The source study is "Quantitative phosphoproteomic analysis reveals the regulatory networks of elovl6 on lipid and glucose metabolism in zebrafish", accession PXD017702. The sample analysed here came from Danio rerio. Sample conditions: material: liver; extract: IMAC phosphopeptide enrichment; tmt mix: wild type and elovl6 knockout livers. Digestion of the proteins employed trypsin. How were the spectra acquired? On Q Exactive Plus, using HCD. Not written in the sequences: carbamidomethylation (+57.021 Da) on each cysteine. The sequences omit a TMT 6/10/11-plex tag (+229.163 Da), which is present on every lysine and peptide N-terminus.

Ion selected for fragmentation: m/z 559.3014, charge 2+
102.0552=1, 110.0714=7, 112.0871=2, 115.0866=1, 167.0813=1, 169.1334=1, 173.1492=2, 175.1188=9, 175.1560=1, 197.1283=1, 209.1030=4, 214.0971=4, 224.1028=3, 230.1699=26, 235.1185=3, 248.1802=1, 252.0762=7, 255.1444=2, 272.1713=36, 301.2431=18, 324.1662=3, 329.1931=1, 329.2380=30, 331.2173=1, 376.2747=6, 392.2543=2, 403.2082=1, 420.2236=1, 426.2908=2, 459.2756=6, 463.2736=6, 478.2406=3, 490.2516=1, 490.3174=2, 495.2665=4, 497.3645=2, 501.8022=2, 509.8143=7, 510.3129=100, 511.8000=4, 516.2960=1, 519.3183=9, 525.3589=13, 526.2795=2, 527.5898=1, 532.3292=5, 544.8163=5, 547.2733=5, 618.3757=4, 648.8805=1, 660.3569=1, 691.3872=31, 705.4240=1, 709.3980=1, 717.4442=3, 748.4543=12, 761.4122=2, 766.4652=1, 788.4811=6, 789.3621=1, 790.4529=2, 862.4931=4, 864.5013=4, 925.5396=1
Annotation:
p-H3PO4++ 510.3129
y2 272.1713
y7-H3PO4 691.3872
b1 329.2380
whole tag 230.1699
a1 301.2431
b3 525.3589
b6-H3PO4 748.4543
y1 175.1188
y5-H3PO4 495.2665
y2-NH3 255.1444
b2 426.2908
a3 497.3645
imm(R-NH3) 112.0871
y7 789.3621
PV-CO internal 169.1334
PV internal 197.1283
Interpretation: VPVPGS(+79.97)PR
ID confidence: high
Modified residues: phosphorylation on S6; Elemental formula: C44[13C]4H82N12[15N]O15P; Share of listed intensity explained: 67%; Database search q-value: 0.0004; Protein match: Pleckstrin homology-like domain family B member 1 isoform X1 (phldb1b, A0AC58HCC6); Species: Danio rerio; Observed mass: 1116.588 Da